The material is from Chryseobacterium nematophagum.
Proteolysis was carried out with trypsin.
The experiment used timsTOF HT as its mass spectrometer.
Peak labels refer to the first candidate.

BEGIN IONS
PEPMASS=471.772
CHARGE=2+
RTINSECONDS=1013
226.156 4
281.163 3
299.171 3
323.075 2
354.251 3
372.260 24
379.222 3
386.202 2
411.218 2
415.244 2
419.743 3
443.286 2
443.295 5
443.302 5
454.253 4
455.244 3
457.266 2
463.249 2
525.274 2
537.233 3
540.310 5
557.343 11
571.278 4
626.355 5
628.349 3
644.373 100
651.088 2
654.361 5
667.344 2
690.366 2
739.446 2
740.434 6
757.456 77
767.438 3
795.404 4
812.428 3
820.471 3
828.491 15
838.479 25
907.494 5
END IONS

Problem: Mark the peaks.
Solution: 644.373 y6, 757.456 y7, 372.260 y3, 828.491 y8, 557.343 y5, 740.434 y7-NH3, 540.310 y5-NH3, 626.355 y6-H2O, 443.295 y4, 571.278 b6, 226.156 int PK, 299.171 b3, 281.163 b3-H2O, 354.251 y3-H2O, 739.446 y7-H2O, 386.202 b4

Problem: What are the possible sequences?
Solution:
1. NALSNAPKK, 0.99